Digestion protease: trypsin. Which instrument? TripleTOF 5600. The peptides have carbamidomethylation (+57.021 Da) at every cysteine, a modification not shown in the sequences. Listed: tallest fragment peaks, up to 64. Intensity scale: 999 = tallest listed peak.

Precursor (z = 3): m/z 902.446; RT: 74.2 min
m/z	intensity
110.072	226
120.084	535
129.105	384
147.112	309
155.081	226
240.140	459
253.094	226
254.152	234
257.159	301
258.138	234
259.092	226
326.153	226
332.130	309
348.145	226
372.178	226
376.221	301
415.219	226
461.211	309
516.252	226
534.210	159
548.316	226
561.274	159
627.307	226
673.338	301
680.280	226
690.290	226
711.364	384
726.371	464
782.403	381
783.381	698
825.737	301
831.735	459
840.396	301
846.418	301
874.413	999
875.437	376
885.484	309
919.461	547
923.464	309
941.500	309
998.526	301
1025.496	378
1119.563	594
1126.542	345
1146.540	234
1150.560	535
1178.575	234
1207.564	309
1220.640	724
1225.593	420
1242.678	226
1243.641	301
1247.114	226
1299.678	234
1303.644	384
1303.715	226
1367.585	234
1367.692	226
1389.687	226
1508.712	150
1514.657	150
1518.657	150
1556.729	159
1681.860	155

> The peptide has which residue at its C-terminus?
Lysine (K)

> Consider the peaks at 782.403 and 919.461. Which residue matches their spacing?
They sit 137.058 apart, and that matches histidine (H) (residue mass 137.059).

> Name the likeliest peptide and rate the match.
{"VIHDNFGIEEALM(ox)TTVHAYTATQK": "high, 99%"}

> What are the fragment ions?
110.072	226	imm H
120.084	535	imm F
129.105	384	?
147.112	309	y1
155.081	226	?
240.140	459	?
253.094	226	?
254.152	234	?
257.159	301	y2-H2O
258.138	234	?
259.092	226	?
326.153	226	?
332.130	309	?
348.145	226	?
372.178	226	int. IEE
376.221	301	y3
415.219	226	?
461.211	309	int. EALM(ox)
516.252	226	?
534.210	159	?
548.316	226	?
561.274	159	b5-H2O
627.307	226	?
673.338	301	?
680.280	226	?
690.290	226	?
711.364	384	y6
726.371	464	b6
782.403	381	y7
783.381	698	b7
825.737	301	?
831.735	459	y22³⁺
840.396	301	?
846.418	301	?
874.413	999	?
875.437	376	?
885.484	309	?
919.461	547	y8
923.464	309	?
941.500	309	?
998.526	301	?
1025.496	378	b9
1119.563	594	y10
1126.542	345	?
1146.540	234	?
1150.560	535	?
1178.575	234	y21²⁺
1207.564	309	b11-H2O
1220.640	724	y11
1225.593	420	b11
1242.678	226	?
1243.641	301	?
1247.114	226	y22²⁺
1299.678	234	?
1303.644	384	y23²⁺
1303.715	226	?
1367.585	234	?
1367.692	226	?
1389.687	226	?
1508.712	150	?
1514.657	150	?
1518.657	150	?
1556.729	159	?
1681.860	155	?